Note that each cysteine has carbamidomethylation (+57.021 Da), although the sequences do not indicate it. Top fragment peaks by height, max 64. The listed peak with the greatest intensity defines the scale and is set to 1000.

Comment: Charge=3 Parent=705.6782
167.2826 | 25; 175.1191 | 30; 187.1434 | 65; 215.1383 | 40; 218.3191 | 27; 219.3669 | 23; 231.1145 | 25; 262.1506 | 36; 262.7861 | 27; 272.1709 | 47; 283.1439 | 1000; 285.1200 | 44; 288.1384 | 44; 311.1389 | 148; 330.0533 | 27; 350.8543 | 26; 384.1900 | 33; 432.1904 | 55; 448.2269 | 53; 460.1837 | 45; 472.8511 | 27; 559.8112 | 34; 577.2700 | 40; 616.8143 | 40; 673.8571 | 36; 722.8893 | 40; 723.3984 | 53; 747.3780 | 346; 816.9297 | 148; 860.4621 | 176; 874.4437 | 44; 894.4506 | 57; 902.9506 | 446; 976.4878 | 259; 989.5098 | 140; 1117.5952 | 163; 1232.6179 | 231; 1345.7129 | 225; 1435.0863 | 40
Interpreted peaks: 175.1191 is y1, 231.1145 is internal MV, 262.1506 is y2, 283.1439 is a2, 288.1384 is internal GMV, 311.1389 is b2, 448.2269 is y3, 577.2700 is y4, 616.8143 is y10++, 722.8893 is y12++, 747.3780 is y6, 816.9297 is y14++, 860.4621 is y7, 874.4437 is y15++, 894.4506 is y16-NH3++, 902.9506 is y16++, 976.4878 is y17++, 989.5098 is y8, 1117.5952 is y9, 1232.6179 is y10, 1345.7129 is y11
Leading candidate: YFGDGMVIDKEIGLEWSR (0.99)
Modified residues: none
Monoisotopic mass: 2114.0143 Da
Intensity explained: 85%
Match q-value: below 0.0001
Source protein: Oligopeptidase PepF (pepF, O31605)
Species: Bacillus subtilis
Order not fixed by the main ion series: G5-M6, G13-L14

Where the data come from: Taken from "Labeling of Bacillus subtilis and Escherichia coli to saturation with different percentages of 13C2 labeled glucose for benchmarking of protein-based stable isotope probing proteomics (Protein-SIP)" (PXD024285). Species in the dataset: Escherichia coli and Bacillus subtilis subsp. subtilis 6051-HGW. Sample details: strain: ATCC 6051; material: cells; medium: Bacillus minimal medium with glucose; treatment: glucose-2-13C labeling; dose: 0% 13C2 glucose (natural abundance). The peptides come from proteins digested with trypsin. Instrument: Q Exactive Plus; fragmentation: HCD.